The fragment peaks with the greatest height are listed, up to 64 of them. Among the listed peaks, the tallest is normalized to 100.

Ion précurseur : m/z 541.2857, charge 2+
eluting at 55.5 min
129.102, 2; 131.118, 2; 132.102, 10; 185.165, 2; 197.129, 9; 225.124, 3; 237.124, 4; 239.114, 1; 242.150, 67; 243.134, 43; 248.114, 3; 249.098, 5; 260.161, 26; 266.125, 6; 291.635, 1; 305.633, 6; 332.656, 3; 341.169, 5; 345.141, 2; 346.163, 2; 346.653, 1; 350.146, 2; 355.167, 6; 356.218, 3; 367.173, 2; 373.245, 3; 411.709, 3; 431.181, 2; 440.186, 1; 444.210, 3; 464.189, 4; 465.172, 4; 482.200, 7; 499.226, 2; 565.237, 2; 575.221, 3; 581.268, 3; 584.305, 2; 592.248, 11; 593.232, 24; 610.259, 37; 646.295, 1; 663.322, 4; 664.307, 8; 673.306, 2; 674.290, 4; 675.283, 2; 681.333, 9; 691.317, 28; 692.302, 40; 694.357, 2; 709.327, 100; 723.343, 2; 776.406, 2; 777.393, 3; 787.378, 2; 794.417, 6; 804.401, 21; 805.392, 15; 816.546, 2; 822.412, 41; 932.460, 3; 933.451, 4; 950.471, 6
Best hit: QHTDQVIQL
Confidence: 99%
PTMs: none | Formula: C46H76N14O16 | Monoisotopic mass: 1080.5564 Da | Error: +0.4 ppm | Intensity explained: 87% | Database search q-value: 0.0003 | Precursor neutral mass: 1080.557 Da
Labelled peaks:
m/z 132.102: y1
m/z 260.161: y2
m/z 373.245: y3
m/z 266.125: b2
m/z 367.173: b3
m/z 482.200: b4
m/z 610.259: b5
m/z 305.633: b5^2+
m/z 709.327: b6
m/z 355.167: b6^2+
m/z 822.412: b7
m/z 411.709: b7^2+
m/z 950.471: b8
m/z 242.150: y2-H2O
m/z 243.134: y2-NH3
m/z 356.218: y3-NH3
m/z 248.114: b2-H2O
m/z 249.098: b2-NH3
m/z 350.146: b3-NH3
m/z 464.189: b4-H2O
m/z 465.172: b4-NH3
m/z 592.248: b5-H2O
m/z 593.232: b5-NH3
m/z 691.317: b6-H2O
m/z 692.302: b6-NH3
m/z 346.163: b6-H2O^2+
m/z 346.653: b6-NH3^2+
m/z 804.401: b7-H2O
m/z 805.392: b7-NH3
m/z 932.460: b8-H2O
m/z 933.451: b8-NH3
m/z 681.333: a6
m/z 794.417: a7
m/z 239.114: int. HT
m/z 345.141: int. TDQ
m/z 444.210: int. TDQV

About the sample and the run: The sample was taken from Homo sapiens. Sample conditions: extract: HLA-I bound peptides (immunoprecipitation). Digestion protocol: none (no protease). The instrument in this experiment was Orbitrap Fusion Lumos; ions were fragmented by HCD.